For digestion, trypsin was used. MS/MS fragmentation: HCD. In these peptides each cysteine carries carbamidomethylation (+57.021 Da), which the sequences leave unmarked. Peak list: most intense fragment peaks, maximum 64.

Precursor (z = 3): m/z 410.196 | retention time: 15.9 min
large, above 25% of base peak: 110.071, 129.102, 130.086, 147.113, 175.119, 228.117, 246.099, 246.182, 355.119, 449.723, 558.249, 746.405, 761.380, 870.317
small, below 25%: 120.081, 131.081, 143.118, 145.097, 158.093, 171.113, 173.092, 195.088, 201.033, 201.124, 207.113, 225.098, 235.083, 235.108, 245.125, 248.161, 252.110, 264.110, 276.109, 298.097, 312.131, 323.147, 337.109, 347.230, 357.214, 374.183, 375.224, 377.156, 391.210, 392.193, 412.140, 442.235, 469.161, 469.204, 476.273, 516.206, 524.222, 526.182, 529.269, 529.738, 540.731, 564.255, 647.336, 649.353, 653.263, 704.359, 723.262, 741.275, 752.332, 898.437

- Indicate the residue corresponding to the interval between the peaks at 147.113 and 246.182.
  Gap 99.069: valine (V), residue mass 99.068.

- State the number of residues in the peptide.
  Residues: 12.

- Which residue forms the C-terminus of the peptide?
  K (lysine).

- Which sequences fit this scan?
  1. LGCHGGGSQEVK - 99%

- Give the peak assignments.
  147.113: y1 | 246.182: y2 | 375.224: y3 | 647.336: y6 | 704.359: y7 | 761.380: y8 | 898.437: y9 | 449.723: y9²⁺ | 529.738: y10²⁺ | 558.249: y11²⁺ | 171.113: b2 | 129.102: y1-H2O | 130.086: y1-NH3 | 357.214: y3-H2O | 143.118: a2 | 195.088: internal HG | 252.110: internal HGG | 298.097: internal CH | 355.119: internal GCH | 412.140: internal GCHG | 110.071: immonium H